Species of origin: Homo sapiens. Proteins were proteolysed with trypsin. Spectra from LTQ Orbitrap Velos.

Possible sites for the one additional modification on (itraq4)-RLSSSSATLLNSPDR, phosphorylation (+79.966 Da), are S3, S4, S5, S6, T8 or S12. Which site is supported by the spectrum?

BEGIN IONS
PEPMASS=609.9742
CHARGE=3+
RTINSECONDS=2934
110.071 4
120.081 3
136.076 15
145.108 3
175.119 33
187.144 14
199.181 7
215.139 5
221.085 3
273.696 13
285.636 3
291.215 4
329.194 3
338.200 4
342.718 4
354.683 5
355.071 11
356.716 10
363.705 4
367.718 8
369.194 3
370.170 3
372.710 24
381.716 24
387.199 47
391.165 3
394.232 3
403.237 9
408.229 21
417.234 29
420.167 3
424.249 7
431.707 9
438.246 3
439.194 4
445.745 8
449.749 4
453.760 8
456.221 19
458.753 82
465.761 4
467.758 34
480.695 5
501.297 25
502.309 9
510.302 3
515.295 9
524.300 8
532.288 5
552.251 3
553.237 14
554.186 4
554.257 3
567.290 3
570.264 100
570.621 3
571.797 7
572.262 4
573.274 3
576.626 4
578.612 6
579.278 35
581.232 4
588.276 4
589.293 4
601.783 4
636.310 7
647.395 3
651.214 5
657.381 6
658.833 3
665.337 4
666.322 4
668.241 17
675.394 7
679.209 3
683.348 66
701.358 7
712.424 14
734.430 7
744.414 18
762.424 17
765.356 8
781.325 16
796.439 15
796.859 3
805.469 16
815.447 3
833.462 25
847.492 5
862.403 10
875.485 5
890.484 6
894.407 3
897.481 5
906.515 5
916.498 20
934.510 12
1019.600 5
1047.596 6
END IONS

The evidence from b8++ at 467.758, y5+ at 668.241 and y6+ at 781.325 fits S12 and not T8. The ion evidence from b7++ at 417.234, b8++ at 467.758 and b7+ at 833.462 matches a modified S12 and not a modification on S6. For b7++ at 417.234, b8++ at 467.758 and b7+ at 833.462, S12 gives a match and placement on S5 gives none. Site assignment: S12 ((itraq4)-RLSSSSATLLNS(ph)PDR).

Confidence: high, 99%
Assignments: 175.12 y1+ | 387.20 y3+ | 668.24 y5+ | 781.33 y6+ | 391.17 y6++ | 894.41 y7+ | 675.39 b5+ | 338.20 b5++ | 762.42 b6+ | 381.72 b6++ | 833.46 b7+ | 417.23 b7++ | 934.51 b8+ | 467.76 b8++ | 1047.60 b9+ | 524.30 b9++ | 369.19 y3-H2O+ | 370.17 y3-NH3+ | 456.22 y4-H3PO4+ | 570.26 y5-H3PO4+ | 651.21 y5-NH3+ | 285.64 y5-H3PO4++ | 683.35 y6-H3PO4+ | 796.44 y7-H3PO4+ | 439.19 y7-NH3++ | 897.48 y8-H3PO4+ | 571.80 y11-H3PO4++ | 658.83 y13-H3PO4++ | 657.38 b5-H2O+ | 329.19 b5-H2O++ | 744.41 b6-H2O+ | 372.71 b6-H2O++ | 815.45 b7-H2O+ | 408.23 b7-H2O++ | 916.50 b8-H2O+ | 458.75 b8-H2O++ | 515.30 b9-H2O++ | 647.40 a5+ | 734.43 a6+ | 805.47 a7+ | 906.52 a8+ | 1019.60 a9+ | 187.14 internal TL-CO | 215.14 internal TL | 145.11 intact tag